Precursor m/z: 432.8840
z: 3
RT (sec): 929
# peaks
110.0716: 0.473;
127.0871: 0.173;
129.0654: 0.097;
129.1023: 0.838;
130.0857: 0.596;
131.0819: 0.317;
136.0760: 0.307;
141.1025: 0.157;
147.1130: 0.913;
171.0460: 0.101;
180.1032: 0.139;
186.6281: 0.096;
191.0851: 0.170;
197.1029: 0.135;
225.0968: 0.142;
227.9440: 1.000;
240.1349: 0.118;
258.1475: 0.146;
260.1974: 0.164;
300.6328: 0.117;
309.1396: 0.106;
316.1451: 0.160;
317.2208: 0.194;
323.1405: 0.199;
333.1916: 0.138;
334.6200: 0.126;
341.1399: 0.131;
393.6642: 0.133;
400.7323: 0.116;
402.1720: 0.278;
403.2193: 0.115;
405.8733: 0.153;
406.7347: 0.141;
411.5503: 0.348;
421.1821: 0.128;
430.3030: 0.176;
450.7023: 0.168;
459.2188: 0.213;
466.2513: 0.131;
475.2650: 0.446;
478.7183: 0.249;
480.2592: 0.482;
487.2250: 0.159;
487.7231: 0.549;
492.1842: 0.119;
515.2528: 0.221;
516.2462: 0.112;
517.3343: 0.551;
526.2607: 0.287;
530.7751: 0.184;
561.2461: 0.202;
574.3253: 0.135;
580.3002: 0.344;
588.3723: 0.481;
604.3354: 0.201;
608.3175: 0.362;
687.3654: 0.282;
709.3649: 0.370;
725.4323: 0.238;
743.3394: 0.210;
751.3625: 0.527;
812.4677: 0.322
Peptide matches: {"M(ox)AEHSHASLGLK": "99%"}
Elemental formula: C54H89N17O18S | Calculated mass: 1295.6292 Da | Precursor mass error: +0.7 ppm | Bonds covered: 9 of 11 | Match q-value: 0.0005 | From protein: medium-chain acyl-CoA ligase (ACSM2A, A0A0P6J0N2) | Protein's organism: Heterocephalus glaber | Neutral mass: 1295.630 Da
Assignments: immonium H (110.0716) | y1-H2O (129.1023) | y1-NH3 (130.0857) | y1 (147.1130) | a2 (191.0851) | internal SLG-H2O (240.1349) | internal SLG (258.1475) | y2 (260.1974) | y3 (317.2208) | y8^2 (406.7347) | parent-CH4SO^3 (411.5503) | b4-CH4SO (421.1821) | y4 (430.3030) | y9^2 (475.2650) | y5 (517.3343) | y6 (588.3723) | y7 (725.4323) | y8 (812.4677)

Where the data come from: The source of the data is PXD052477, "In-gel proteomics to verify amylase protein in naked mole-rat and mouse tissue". The study covers Mus musculus and Heterocephalus glaber. Experimental condition: extract: in-gel tryptic digest. Cleavage enzyme: trypsin. Tandem mass spectra were obtained on Orbitrap Exploris 480 by means of HCD fragmentation.